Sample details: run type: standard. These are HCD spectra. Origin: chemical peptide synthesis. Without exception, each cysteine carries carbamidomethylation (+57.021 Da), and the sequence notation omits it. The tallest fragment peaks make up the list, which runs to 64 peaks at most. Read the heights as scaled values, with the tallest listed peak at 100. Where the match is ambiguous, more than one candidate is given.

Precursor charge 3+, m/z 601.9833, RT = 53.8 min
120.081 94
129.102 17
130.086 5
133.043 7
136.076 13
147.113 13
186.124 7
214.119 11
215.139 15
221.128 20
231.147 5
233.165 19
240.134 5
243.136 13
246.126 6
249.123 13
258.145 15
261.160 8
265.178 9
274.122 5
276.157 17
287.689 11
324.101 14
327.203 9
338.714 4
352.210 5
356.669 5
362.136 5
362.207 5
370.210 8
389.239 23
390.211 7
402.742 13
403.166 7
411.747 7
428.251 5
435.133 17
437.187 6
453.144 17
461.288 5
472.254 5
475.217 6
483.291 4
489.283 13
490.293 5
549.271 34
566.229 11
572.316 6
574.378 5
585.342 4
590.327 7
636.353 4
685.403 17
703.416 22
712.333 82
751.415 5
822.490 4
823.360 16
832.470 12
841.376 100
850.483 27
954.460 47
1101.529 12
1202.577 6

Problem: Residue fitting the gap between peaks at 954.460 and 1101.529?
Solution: gap=147.069; residue=phenylalanine (F); residue mass=147.068

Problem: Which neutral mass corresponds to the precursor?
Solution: Neutral mass: 1802.928 Da; formula: (m/z − 1.00728) × 3.

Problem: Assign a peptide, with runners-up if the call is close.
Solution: FKNVLTFLEYCIEK
Estimated confidence: near certain

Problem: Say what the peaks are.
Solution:
841.376 y6
120.081 immonium F
712.333 y5
954.460 y7
549.271 y4
850.483 b7
389.239 y3
703.416 b6
221.128 internal TF-CO
233.165 internal FL-CO
276.157 y2
129.102 y1-H2O
453.144 internal EYC
435.133 internal EYC-H2O
685.403 b6-H2O
823.360 y6-H2O
215.139 internal LT
258.145 y2-H2O
324.101 internal YC
147.113 y1
489.283 b4
243.136 internal LE
249.123 internal TF
136.076 immonium Y
832.470 b7-H2O
1101.529 y8
566.229 internal LEYC
214.119 internal NV
327.203 internal NVL
261.160 internal FL
186.124 internal NV-CO
133.043 immonium C(cam)
390.211 b3
403.166 internal CIE
1202.577 y9
437.187 internal YCI
246.126 internal CI-CO
352.210 b6^2
461.288 a4
274.122 internal CI
130.086 y1-NH3
428.251 internal NVLT
472.254 b4-NH3
362.207 internal LTF
356.669 y5^2
822.490 a7
585.342 b5-NH3

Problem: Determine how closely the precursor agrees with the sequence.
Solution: The deviation from the calculated m/z of 601.9832 is +0.2 ppm.